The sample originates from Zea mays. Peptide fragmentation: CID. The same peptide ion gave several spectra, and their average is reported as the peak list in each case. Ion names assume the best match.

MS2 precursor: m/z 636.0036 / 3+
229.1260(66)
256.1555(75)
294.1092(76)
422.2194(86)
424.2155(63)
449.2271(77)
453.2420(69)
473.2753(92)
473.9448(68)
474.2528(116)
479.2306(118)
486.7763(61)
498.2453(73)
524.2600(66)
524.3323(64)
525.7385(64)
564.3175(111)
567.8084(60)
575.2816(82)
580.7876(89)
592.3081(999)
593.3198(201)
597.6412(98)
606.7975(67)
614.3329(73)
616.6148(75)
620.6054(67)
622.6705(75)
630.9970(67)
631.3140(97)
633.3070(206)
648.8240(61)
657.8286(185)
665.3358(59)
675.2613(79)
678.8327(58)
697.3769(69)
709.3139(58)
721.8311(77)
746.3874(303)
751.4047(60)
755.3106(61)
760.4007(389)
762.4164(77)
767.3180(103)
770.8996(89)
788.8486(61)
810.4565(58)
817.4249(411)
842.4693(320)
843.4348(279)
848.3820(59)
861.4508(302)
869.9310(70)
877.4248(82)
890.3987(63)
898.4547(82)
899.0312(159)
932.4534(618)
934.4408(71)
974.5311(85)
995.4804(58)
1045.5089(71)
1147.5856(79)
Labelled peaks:
b(6)	592.3081
y(8)	932.4534
y(7)	817.4249
b(8)	760.4007
y(6)	746.3874
b(9)	861.4508
b(9)-H2O	843.4348
y(5)	633.3070
b(6) iso1	593.3198
y(12)^2	657.8286
b(5)	479.2306
a(6)	564.3175
y(4)	473.2753
b(12)^2	580.7876
b(9)-H2O^2	422.2194
b(10)	974.5311
b(6)-NH3	575.2816
int(PATID)	498.2453
y(2)-NH3	229.1260
y(12)-H2O^2	648.8240
Sequence: GHVANIPATIDALC[Carbamidomethyl]NIAR
Match confidence: firm
PTMs: carbamidomethylation on C14
Matched intensity: 58%
Bond coverage: 9 of 17
Order taken from the database: G1-N5, P7-A8, N15-R18